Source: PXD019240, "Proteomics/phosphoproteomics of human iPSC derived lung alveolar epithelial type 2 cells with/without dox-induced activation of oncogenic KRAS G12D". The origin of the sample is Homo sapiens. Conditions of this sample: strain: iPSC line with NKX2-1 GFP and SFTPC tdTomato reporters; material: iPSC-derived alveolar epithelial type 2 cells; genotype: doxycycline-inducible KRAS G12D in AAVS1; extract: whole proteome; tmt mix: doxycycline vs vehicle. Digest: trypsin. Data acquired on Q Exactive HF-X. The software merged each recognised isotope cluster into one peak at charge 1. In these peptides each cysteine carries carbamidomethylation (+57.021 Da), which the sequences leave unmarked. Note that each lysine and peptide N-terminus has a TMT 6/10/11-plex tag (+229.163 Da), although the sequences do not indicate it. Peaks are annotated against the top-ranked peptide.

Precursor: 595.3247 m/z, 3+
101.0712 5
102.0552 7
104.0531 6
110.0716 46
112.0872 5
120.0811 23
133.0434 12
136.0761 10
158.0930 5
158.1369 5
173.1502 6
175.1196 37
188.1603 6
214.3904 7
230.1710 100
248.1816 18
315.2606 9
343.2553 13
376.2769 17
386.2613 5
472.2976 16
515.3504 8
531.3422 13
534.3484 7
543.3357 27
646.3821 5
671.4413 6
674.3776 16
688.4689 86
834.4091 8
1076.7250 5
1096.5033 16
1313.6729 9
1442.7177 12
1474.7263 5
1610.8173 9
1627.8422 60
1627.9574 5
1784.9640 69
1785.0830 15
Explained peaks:
102.0552  imm E
104.0531  imm M
112.0872  imm R-17
120.0811  imm F
133.0434  imm C(cam)
158.0930  y1-17
175.1196  y1
230.1710  intact tag
315.2606  a1
343.2553  b1
472.2976  b2
515.3504  y2-17
543.3357  b3
646.3821  a4
671.4413  y4-17
674.3776  b4
688.4689  y4
834.4091  b5
1096.5033  b7
First choice: LEAMCFDGVKR
Match confidence: very strong, 99%
Mods: only the fixed ones
Calculated mass: 1782.9526 Da
Precursor error: -0.2 ppm
Share of listed intensity explained: 55%
Cleavages seen: 7 of 10
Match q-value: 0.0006
Precursor neutral mass: 1782.952 Da
Residues the ladder does not order: F6-D7, G8-K10